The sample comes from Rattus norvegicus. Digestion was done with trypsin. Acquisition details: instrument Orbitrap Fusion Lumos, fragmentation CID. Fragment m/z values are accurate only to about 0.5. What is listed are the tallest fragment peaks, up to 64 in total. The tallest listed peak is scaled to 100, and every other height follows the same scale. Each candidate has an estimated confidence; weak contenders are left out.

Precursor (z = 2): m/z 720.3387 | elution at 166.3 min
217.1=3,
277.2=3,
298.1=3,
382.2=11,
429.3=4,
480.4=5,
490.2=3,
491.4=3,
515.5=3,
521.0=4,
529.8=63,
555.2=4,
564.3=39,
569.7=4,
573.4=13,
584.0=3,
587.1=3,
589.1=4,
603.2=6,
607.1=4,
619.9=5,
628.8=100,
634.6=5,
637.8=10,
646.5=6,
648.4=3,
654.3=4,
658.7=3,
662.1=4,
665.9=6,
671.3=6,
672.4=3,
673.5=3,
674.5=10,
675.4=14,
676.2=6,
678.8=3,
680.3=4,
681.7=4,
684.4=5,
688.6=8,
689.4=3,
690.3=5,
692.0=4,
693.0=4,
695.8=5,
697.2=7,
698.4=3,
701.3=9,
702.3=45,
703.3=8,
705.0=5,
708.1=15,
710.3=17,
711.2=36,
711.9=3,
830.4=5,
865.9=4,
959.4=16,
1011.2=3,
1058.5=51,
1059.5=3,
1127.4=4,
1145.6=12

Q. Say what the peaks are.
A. 382.2 = y3, 684.4 = b4-NH3, 701.3 = b4, 711.2 = parent-H2O^2, 830.4 = b5, 959.4 = b6, 1058.5 = b7, 1059.5 = b7 iso1, 1127.4 = b8-H2O, 1145.6 = b8

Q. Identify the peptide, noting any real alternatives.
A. [+229.1629]-QLDDEEVSEF
Certainty: 99%

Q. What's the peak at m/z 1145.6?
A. The signal at m/z 1145.6 corresponds to b8, namely the first 8 residues (QLDDEEVS), charge 1+.